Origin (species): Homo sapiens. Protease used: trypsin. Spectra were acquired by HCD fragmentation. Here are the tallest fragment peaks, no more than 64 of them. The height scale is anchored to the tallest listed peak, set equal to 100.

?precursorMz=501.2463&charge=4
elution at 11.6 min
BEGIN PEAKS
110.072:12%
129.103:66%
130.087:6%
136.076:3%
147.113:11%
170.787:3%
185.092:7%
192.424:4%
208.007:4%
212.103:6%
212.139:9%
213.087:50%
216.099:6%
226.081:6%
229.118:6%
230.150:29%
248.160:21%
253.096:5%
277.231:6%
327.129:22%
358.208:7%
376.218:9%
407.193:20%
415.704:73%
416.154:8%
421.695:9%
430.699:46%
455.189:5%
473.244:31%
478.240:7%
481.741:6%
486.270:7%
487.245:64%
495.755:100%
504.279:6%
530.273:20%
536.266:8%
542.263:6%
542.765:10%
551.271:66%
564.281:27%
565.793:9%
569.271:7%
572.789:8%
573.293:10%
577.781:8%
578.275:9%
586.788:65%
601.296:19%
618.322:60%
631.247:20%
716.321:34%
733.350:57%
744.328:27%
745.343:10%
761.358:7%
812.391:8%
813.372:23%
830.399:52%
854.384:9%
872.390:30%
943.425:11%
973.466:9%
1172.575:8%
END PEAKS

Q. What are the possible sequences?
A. TKSQYHDLQAPDNQQTK - 0.99

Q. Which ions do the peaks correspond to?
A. 110.072 -> immonium H, 129.103 -> y1-H2O, 130.087 -> y1-NH3, 136.076 -> immonium Y, 147.113 -> y1, 185.092 -> PD-CO internal, 212.139 -> b2-H2O, 213.087 -> PD internal, 216.099 -> SQ internal, 229.118 -> DL internal, 230.150 -> b2, 248.160 -> y2, 253.096 -> HD internal, 327.129 -> PDN internal, 358.208 -> y3-H2O, 376.218 -> y3, 407.193 -> y7-NH3++, 415.704 -> y7++, 421.695 -> b7-H2O++, 430.699 -> b7++, 455.189 -> PDNQ internal, 478.240 -> b8-H2O++, 486.270 -> y4-H2O, 487.245 -> b8++, 504.279 -> y4, 542.263 -> b9-H2O++, 551.271 -> b9++, 577.781 -> b10-H2O++, 578.275 -> b10-NH3++, 586.788 -> b10++, 601.296 -> y5-NH3, 618.322 -> y5, 716.321 -> y6-NH3, 733.350 -> y6, 812.391 -> y7-H2O, 813.372 -> y7-NH3, 830.399 -> y7, 973.466 -> b8, 1172.575 -> b10

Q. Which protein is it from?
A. SH2 domain-containing protein 4A (SH2D4A, Q9H788), residues 127 to 143.

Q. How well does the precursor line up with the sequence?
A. The theoretical value, m/z 501.2461, yields a relative error of +0.5 ppm.